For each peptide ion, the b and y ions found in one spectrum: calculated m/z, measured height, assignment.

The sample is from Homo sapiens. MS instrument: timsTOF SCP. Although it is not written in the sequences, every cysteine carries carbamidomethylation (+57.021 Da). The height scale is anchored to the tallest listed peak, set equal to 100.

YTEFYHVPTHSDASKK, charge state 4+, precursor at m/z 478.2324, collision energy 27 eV
362.240 38 y3
386.701 8 y7^2
437.225 61 y8^2
485.751 100 y9^2
535.285 84 y10^2
635.336 73 y6
685.347 83 y12^2
772.395 54 y7
841.352 70 b6

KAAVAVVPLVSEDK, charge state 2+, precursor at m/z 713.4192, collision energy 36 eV
370.245 100 b4
478.214 67 y4
540.350 68 b6
787.420 40 y7
849.556 77 b9
948.624 43 b10
985.556 8 y9
1056.594 32 y10

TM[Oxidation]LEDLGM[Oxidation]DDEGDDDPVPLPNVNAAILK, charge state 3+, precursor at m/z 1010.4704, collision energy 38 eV
373.281 19 y3
444.318 63 y4
470.285 71 y9^2
575.353 100 y11^2
606.244 69 b5
624.887 77 y12^2
629.398 43 y6
719.328 57 b6
776.349 16 b7
939.562 48 y9
1149.699 22 y11

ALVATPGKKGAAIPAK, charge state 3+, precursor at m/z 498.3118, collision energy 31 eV
218.150 34 y2
284.197 30 b3
315.203 88 y3
428.287 17 y4
442.290 13 y9^2
470.801 22 y10^2
499.324 25 y5
519.327 100 y11^2
533.324 32 b12^2
553.334 34 b6
569.851 73 y12^2
570.361 44 y6
605.369 86 y13^2
610.356 52 b7
627.382 18 y7
654.904 52 y14^2
711.446 37 y15^2
738.451 14 b8
755.477 7 y8
883.572 22 y9
940.594 30 y10
994.604 23 b11
1037.647 21 y11
1138.694 17 y12

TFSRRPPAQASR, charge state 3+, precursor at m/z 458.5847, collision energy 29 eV
333.188 80 y3
441.749 84 y8^2
457.254 49 b8^2
461.247 48 y4
492.257 80 b4
521.283 100 b9^2
532.284 72 y5
556.802 99 b10^2
600.318 79 b11^2
629.337 57 y6
648.358 68 b5
726.389 51 y7

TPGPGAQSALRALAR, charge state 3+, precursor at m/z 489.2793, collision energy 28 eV
353.182 14 b4
359.240 23 y3
410.203 35 b5
429.269 28 y8^2
430.277 21 y4
481.241 22 b6
493.299 31 y9^2
528.817 18 y10^2
557.328 30 y11^2
605.854 31 y12^2
634.365 100 y13^2
646.359 21 b14^2
682.891 37 y14^2
696.331 10 b8
767.368 8 b9
857.532 6 y8

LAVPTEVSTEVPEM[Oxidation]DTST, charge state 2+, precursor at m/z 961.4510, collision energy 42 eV
284.197 100 b3
611.340 70 b6
710.408 75 b7
796.303 49 y7
797.440 18 b8
895.371 97 y8
1027.531 37 b10
1126.599 40 b11
1212.494 31 y11

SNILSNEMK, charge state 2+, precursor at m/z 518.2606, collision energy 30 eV
202.082 16 b2
278.153 22 y2
315.166 37 b3
407.196 34 y3
428.250 15 b4
521.239 20 y4
608.271 100 y5
721.355 47 y6
758.368 8 b7
834.439 28 y7
948.482 14 y8

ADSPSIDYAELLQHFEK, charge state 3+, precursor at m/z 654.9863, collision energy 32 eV
280.645 49 y4^2
423.224 61 y3
457.758 75 y7^2
557.798 6 y9^2
560.283 78 y4
639.330 43 y10^2
688.341 44 y5
696.843 48 y11^2
753.385 67 y12^2
796.901 100 y13^2
801.425 77 y6
845.428 57 y14^2
888.944 51 y15^2
914.509 34 y7
1043.552 34 y8
1114.589 26 y9